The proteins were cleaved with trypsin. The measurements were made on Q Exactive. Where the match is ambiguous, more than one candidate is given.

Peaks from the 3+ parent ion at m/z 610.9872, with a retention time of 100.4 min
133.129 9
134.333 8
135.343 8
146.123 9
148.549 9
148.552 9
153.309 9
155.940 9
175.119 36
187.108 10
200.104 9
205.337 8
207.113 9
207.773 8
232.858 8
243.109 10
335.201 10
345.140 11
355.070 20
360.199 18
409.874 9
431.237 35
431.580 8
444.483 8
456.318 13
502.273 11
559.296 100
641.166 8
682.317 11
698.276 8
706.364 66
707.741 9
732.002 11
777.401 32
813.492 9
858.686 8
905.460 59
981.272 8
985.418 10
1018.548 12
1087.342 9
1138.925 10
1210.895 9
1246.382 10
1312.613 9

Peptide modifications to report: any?
No.

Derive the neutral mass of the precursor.
With 1.00728 as the proton mass, (m/z − 1.00728) × 3 = 1829.940 Da.

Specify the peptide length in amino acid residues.
Length: 18 residues.

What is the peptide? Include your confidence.
ENTINQLIGAAFGAAGQR
Probability correct: 0.99

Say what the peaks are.
y1 (175.12), y3 (360.20), y4 (431.24), y5 (502.27), y6 (559.30), y7 (706.36), y8 (777.40), y10 (905.46), y11 (1018.55), b3 (345.14), b6-H2O (682.32), int. GAA (200.10), int. NQ (243.11)

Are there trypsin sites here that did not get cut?
Zero.

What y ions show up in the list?
y1, y3, y4, y5, y6, y7, y8, y10 and y11.

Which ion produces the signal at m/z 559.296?
Assignment for m/z 559.296: y6, i.e. the last 6 residues (GAAGQR), charge 1+.

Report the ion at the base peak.
m/z 559.296: y6, the last 6 residues (GAAGQR), charge 1+.